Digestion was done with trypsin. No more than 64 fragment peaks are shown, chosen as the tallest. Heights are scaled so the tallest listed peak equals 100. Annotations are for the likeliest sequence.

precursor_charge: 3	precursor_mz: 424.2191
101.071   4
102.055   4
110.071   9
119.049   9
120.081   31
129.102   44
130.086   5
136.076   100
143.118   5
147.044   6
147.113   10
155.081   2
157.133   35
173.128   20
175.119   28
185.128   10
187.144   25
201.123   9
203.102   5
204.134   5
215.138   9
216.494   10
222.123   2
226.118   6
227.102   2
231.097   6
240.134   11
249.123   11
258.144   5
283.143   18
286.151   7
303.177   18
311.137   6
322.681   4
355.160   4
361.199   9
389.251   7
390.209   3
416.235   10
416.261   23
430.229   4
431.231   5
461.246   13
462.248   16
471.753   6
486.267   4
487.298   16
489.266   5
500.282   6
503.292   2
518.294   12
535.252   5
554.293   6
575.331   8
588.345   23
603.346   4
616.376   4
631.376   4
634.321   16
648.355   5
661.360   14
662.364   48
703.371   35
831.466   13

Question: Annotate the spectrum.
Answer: y_1 (175.119), y_2 (303.177), y_3 (416.261), y_4 (487.298), y_5 (588.345), y_6 (703.371), y_7 (831.466), y_7^2+ (416.235), y_9^2+ (554.293), b_2 (311.137), y_2-NH3 (286.151), y_8-H2O^2+ (471.753), a_2 (283.143), internal AL-CO (157.133), internal AL (185.128), internal EK-H2O (240.134), internal EK (258.144), imm(Q) (101.071), imm(E) (102.055), imm(F) (120.081), imm(Y) (136.076)

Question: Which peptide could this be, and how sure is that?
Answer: YFEKDTALQR
Assignment confidence: confident

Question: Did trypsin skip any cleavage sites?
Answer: No cut occurred after K4, so the count is 1.

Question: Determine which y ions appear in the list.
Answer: y1, y2, y3, y4, y5, y6, y7 and y9.

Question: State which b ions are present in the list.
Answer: b2.

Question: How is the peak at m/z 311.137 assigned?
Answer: m/z 311.137 is labelled b_2, which refers to the first 2 residues (YF), charge 1+.